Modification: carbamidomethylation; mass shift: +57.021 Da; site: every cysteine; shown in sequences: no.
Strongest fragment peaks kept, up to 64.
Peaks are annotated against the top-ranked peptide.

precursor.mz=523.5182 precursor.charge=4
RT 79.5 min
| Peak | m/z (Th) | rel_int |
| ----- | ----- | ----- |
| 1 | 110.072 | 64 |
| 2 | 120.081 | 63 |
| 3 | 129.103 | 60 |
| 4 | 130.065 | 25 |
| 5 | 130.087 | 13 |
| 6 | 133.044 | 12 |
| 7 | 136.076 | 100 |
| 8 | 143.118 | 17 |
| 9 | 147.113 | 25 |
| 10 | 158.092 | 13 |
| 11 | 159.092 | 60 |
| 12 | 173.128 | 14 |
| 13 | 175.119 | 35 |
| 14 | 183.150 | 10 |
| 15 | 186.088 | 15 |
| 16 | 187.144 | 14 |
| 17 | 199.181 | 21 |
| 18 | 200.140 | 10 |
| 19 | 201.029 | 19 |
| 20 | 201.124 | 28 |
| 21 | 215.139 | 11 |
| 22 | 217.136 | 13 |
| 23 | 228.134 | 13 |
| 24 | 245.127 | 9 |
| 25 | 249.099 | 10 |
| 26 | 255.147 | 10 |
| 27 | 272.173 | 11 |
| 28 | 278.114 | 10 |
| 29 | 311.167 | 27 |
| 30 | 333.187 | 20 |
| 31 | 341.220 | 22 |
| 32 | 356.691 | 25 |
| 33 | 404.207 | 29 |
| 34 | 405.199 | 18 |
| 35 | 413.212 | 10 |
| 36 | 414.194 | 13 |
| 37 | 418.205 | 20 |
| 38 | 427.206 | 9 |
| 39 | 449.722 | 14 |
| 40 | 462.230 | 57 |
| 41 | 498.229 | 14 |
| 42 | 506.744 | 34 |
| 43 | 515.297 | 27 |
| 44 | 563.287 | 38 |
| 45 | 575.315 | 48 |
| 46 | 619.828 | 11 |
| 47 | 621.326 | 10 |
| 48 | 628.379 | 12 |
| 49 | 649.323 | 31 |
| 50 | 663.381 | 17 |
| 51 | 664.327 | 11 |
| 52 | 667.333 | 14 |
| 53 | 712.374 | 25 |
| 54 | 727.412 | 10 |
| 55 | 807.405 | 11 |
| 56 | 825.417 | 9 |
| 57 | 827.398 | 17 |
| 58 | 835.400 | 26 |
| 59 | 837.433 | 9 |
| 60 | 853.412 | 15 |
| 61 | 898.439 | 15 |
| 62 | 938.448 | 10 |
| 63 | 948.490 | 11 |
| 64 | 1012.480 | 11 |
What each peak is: 175.119 y(1) +R, 333.187 y(3) +AS, 462.230 y(4) +E, 575.315 y(5) +I, 712.374 y(6) +H, 356.691 y(6)^2, 827.398 y(7) +D, 898.439 y(8) +A, 449.722 y(8)^2, 1012.480 y(9) +N, 506.744 y(9)^2, 563.287 y(10)^2 +L, 619.828 y(11)^2 +L, 667.333 b(5), 853.412 b(6) +W, 427.206 b(6)^2, 158.092 y(1)-17, 245.127 y(2)-17, 498.229 y(9)-17^2, 249.099 b(2)-18, 405.199 b(3)-18, 649.323 b(5)-18, 835.400 b(6)-18, 418.205 b(6)-18^2, 948.490 b(7)-18, 825.417 a(6), 186.088 int(NA), 200.140 int(LN-28), 228.134 int(LN), 341.220 int(LLN), 110.072 Imm-H, 120.081 Imm-F, 159.092 Imm-W
Best match: EHRPFWLLNADHIEASR (0.99)
Calculated mass: 2090.0446 Da | Precursor error: -0.4 ppm | Matched intensity: 57% | Backbone bonds with an ion: 11 of 16 | Protein: Nipped-B protein (GEV33_009693, A0A8J6HFA6) | Order not fixed by the main ion series: E1-F5, A15-S16

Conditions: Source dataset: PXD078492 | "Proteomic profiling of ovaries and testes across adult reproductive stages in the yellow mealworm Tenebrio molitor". The specimen is from Tenebrio molitor. Sample conditions: material: ovary; time: 1 days post-eclosion. Protease: trypsin. Mass spectrometer: Q Exactive HF. Fragmentation method: HCD.